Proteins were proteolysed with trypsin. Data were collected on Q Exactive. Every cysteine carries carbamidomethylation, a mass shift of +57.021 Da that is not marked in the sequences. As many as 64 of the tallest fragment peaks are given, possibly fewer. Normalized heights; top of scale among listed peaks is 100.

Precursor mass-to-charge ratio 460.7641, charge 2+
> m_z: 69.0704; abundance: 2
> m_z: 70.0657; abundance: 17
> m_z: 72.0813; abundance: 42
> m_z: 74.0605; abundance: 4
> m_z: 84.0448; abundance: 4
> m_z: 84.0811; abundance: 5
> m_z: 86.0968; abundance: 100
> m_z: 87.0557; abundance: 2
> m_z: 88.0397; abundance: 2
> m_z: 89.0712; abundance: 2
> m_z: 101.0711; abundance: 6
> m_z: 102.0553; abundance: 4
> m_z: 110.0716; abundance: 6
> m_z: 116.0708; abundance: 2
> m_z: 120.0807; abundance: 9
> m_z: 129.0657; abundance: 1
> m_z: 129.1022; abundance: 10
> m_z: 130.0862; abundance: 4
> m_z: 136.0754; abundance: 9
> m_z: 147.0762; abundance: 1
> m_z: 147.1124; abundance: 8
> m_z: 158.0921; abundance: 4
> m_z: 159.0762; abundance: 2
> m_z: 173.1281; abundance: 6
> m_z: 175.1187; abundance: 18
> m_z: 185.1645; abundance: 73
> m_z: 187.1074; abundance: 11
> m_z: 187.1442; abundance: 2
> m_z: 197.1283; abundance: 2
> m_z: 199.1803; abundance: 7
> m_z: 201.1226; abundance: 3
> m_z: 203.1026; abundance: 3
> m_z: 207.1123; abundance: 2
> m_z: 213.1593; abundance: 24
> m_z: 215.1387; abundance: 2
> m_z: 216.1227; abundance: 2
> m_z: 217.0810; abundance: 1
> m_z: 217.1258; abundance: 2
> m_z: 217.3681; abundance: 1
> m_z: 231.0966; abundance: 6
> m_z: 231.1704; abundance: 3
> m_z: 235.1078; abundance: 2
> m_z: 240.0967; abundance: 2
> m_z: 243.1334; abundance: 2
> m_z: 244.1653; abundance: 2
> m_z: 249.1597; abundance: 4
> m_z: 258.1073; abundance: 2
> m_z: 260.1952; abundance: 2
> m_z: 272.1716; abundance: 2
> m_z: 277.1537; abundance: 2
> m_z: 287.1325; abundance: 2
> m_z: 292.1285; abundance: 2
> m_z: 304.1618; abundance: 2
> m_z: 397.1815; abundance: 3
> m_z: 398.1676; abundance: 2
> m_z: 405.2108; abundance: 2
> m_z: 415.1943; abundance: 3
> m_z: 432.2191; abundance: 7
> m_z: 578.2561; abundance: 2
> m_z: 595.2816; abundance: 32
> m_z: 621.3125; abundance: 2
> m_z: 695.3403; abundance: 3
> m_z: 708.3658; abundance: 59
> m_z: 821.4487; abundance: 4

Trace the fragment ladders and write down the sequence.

The precursor at m/z 460.7641 with charge 2+ has a neutral mass of 919.514 Da.

y series, read from the C-terminus, starting from water plus a proton (19.018):
y1 175.1187: +156.1009 = R
y2 304.1618: +129.0431 = E
y3 432.2191: +128.0573 = Q
y4 595.2816: +163.0625 = Y
y5 708.3658: +113.0842 = L/I
y6 821.4487: +113.0829 = L/I
From: last y ion; to: whole peptide (MH+); difference: 99.07 = V

The spectrum matches VIIYQER, whose calculated mass is 919.513 Da. These steps cannot tell L from I.

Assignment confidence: 99%
Identified fragments: V immonium (72.0813); E-H2O immonium (84.0448); L/I immonium (86.0968); Q immonium (101.0711); E immonium (102.0553); Y immonium (136.0754); y1-NH3 (158.0921); y1 (175.1187); a2 (185.1645); b2 (213.1593); int(QE-H2O) (240.0967); int(IY-CO) (249.1597); int(QE) (258.1073); int(IY) (277.1537); y2-NH3 (287.1325); int(YQ) (292.1285); y2 (304.1618); int(IYQ) (405.2108); y3-NH3 (415.1943); y3 (432.2191); y4-NH3 (578.2561); y4 (595.2816); y5 (708.3658); y6 (821.4487)